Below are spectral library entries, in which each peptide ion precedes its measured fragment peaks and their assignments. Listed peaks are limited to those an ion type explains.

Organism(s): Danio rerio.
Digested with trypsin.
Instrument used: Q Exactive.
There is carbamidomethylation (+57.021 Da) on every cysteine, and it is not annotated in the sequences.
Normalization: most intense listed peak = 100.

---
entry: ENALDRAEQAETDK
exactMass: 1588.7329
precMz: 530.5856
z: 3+
peak_list:
  129.10: 43  # y1-18
  130.09: 30  # y1-17
  147.11: 53  # y1
  173.09: 6  # y3-18^2
  201.09: 11  # internal AE
  226.08: 55  # b2-18
  244.09: 14  # b2
  244.13: 7  # y2-18
  262.14: 39  # y2
  272.14: 11  # internal DR
  297.12: 28  # b3-18
  345.18: 9  # y3-18
  357.19: 6  # internal RAE
  363.19: 46  # y3
  472.21: 15  # internal DRAE
  474.22: 13  # y4-18
  492.23: 21  # y4
  515.74: 7  # y9-17^2
  524.26: 27  # y9^2
  563.27: 37  # y5
  572.76: 14  # y10-18^2
  573.26: 32  # y10-17^2
  581.77: 100  # y10^2
  629.31: 7  # y11-18^2
  629.80: 7  # y11-17^2
  638.31: 68  # y11^2
  664.82: 7  # y12-18^2
  665.32: 7  # y12-17^2
  673.31: 6  # y6-18
  673.83: 61  # y12^2
  681.33: 12  # b6-18
  691.33: 14  # y6
  730.85: 13  # y13^2
  752.37: 9  # b7-18
  881.41: 17  # b8-18
  891.40: 6  # y8
Confidence in the match: confident

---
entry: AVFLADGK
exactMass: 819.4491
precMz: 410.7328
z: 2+
peak_list:
  72.08: 46  # imm V
  84.08: 16  # imm K-17
  86.10: 71  # imm L/I
  88.04: 5  # imm D
  120.08: 100  # imm F
  129.10: 29  # y1-18
  130.09: 9  # y1-17
  143.12: 43  # a2
  147.11: 16  # y1
  153.10: 4  # b2-18
  157.13: 7  # internal LA-28
  171.11: 11  # b2
  185.13: 4  # internal LA
  186.12: 3  # y2-18
  187.11: 10  # y2-17
  204.13: 15  # y2
  233.16: 9  # internal FL-28
  261.16: 5  # internal FL
  319.16: 7  # y3
  390.20: 12  # y4
  447.22: 3  # internal FLAD
  503.28: 6  # y5
  650.35: 8  # y6
Confidence in the match: confident